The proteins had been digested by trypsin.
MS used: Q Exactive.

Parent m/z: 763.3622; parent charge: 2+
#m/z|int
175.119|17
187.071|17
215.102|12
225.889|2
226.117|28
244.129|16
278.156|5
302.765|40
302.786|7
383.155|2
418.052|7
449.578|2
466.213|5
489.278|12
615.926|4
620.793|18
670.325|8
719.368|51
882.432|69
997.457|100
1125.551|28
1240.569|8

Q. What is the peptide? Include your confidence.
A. ADVDKDYTEGSVAR
Chance of being right: 99%

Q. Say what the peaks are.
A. 175.119 -> y1+ | 489.278 -> y5+ | 719.368 -> y7+ | 882.432 -> y8+ | 997.457 -> y9+ | 1125.551 -> y10+ | 1240.569 -> y11+ | 620.793 -> y11++ | 670.325 -> y12++ | 187.071 -> b2+ | 383.155 -> b4-H2O+ | 215.102 -> internal-DV | 244.129 -> internal-DK

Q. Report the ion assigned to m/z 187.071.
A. Assignment for m/z 187.071: b2+, i.e. the first 2 residues (AD), charge 1+.

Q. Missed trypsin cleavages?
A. n = 1; after K5.